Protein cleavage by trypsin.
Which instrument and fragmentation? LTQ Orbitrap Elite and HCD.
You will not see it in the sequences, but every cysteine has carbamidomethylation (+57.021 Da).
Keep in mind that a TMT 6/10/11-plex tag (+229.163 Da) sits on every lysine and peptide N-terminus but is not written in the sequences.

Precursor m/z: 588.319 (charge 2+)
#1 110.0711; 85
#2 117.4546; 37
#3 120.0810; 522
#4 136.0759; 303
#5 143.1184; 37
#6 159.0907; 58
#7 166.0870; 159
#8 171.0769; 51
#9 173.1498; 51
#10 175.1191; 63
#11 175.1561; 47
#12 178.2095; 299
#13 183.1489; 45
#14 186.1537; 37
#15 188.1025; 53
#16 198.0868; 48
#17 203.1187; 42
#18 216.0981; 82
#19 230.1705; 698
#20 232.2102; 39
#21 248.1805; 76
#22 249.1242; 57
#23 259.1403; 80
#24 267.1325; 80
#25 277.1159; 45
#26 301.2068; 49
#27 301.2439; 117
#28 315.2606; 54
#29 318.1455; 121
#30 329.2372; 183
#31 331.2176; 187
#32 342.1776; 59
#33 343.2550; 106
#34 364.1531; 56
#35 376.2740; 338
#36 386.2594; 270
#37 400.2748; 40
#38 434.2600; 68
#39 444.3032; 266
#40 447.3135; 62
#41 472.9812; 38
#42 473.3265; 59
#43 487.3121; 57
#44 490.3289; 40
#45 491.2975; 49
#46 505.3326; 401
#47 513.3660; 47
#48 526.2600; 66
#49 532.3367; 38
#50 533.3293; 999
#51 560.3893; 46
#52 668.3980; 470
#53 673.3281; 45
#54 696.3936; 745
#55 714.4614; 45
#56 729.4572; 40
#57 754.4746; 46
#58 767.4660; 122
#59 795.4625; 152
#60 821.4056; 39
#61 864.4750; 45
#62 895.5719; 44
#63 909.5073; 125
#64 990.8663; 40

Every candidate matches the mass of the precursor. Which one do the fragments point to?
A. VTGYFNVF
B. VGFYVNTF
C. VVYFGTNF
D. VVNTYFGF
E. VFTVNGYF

Option B. Matching b and y ions: 4 for A, 8 for B, 3 for C, 2 for D and 2 for E.

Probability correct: 99%
Identified fragments: 533.3293 b3; 696.3936 b4; 230.1705 cleaved tag; 120.0810 imm F; 668.3980 a4; 505.3326 a3; 136.0759 imm Y; 386.2594 b2; 329.2372 b1; 166.0870 y1; 795.4625 b5; 909.5073 b6; 767.4660 a5; 301.2439 a1; 216.0981 internal NT; 267.1325 y2; 249.1242 y2-H2O; 364.1531 y3-NH3; 188.1025 internal NT-CO; 198.0868 internal NT-H2O